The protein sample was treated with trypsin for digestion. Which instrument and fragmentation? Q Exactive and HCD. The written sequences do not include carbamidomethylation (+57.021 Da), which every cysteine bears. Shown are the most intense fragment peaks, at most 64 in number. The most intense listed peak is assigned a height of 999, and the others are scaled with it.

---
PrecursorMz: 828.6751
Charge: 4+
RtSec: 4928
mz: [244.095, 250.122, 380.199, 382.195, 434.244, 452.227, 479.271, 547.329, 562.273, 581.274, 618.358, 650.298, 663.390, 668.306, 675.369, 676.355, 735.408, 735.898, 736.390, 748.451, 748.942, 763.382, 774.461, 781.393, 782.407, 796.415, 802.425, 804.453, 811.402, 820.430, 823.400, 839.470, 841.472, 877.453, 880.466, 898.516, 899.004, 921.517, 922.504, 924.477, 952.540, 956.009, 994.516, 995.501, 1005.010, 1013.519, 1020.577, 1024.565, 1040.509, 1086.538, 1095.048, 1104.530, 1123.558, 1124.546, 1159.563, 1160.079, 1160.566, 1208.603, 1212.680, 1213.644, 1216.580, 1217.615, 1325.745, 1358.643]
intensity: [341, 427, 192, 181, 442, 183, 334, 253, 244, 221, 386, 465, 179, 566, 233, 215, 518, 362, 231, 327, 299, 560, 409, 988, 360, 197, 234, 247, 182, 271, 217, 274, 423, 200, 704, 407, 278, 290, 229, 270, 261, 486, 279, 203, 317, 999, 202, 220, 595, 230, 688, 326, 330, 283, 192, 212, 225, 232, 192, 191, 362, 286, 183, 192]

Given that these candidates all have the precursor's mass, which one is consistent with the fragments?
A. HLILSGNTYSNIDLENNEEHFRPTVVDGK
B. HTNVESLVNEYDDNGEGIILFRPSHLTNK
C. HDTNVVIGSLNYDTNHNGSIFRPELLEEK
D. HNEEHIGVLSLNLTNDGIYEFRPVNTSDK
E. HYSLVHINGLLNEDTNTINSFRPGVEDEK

Candidate B.

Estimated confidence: confident, 99%
What each peak is: 244.095: int NE, 382.195: b7-H2O++, 452.227: b4, 562.273: b10++, 581.274: b5, 650.298: b6-H2O, 663.390: y11++, 668.306: b6, 748.451: y13++, 763.382: b7-H2O, 781.393: b7, 804.453: y14-NH3++, 811.402: y21+++, 841.472: y15++, 880.466: b8, 952.540: y8, 956.009: y17++, 1005.010: y18-NH3++, 1013.519: y18++, 1086.538: y19-NH3++, 1095.048: y19++, 1123.558: b10, 1159.563: y20++, 1212.680: y10, 1216.580: y21++, 1325.745: y11